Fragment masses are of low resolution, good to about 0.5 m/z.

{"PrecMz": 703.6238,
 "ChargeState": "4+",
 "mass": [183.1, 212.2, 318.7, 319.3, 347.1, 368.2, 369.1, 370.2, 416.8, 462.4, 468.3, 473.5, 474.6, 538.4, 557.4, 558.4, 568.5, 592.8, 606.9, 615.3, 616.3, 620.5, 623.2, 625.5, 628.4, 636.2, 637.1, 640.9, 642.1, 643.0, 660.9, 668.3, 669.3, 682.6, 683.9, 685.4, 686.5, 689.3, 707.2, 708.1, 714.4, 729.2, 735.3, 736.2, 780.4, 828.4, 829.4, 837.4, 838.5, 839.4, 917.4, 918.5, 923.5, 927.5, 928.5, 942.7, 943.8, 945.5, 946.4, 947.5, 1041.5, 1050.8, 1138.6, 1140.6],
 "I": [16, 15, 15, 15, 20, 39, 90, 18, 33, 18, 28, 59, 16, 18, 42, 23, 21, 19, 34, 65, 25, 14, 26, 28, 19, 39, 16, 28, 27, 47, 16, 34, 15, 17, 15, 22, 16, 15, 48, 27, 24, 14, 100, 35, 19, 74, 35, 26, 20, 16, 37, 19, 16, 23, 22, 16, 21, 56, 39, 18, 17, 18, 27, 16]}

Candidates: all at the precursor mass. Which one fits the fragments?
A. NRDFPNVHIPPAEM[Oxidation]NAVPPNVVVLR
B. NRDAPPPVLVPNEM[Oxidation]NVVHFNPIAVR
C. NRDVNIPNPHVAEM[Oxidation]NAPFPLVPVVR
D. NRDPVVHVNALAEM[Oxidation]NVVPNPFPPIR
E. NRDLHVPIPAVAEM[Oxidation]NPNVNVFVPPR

Answer E: NRDLHVPIPAVAEM[Oxidation]NPNVNVFVPPR.

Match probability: 0.99
Annotated peaks: 318.7 [b5^2+], 368.2 [b6^2+ or b3-18], 369.1 [y3], 370.2 [y3 isotope], 416.8 [b7^2+], 468.3 [y4], 473.5 [b8^2+], 557.4 [b10^2+], 606.9 [b11^2+], 615.3 [y5], 616.3 [y5 isotope], 636.2 [b5], 637.1 [b5 isotope], 707.2 [b13^2+], 714.4 [y6], 735.3 [b6], 736.2 [b6 isotope], 780.4 [b14^2+], 828.4 [y7], 829.4 [y7 isotope], 837.4 [b15^2+], 927.5 [y8], 945.5 [b8], 946.4 [b8 isotope], 1041.5 [y9], 1138.6 [y10]